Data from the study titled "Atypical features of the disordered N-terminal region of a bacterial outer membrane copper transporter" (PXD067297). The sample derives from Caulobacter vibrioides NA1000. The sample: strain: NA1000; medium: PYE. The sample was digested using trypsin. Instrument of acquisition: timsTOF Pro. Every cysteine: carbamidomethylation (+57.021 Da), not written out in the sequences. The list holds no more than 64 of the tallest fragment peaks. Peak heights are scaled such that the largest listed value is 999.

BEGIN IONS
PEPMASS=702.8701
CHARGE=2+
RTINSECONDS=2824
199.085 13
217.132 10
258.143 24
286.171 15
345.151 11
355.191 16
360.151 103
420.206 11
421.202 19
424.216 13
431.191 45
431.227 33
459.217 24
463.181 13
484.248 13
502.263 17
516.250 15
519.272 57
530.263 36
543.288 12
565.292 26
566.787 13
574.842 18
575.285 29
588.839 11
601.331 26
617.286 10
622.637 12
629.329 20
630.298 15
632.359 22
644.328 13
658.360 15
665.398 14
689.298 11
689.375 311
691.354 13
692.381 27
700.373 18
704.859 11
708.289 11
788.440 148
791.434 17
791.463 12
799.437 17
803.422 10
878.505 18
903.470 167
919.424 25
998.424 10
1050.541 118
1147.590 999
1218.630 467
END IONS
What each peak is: 420.206 y3+ +NMR; 519.272 y4+ +V; 632.359 y5+ +I; 689.375 y6+ +G; 788.440 y7+ +V; 903.470 y8+ +D; 1050.541 y9+ +F; 1147.590 y10+ +P; 1218.630 y11+ +A; 258.143 b3+ +SVA; 355.191 b4+ +P; 502.263 b5+ +F; 617.286 b6+ +D; 565.292 y10-H2O++; 484.248 b5-H2O+; 431.191 APFD internal; 629.329 PFDVGI internal
Sequences that fit:
1. SVAPFDVGIVNMR (very strong)
Mods: none
Molecular formula: C62H101N17O18S
Error: +1.8 ppm
Share of listed intensity explained: 78%
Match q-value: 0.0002
Organism: Caulobacter vibrioides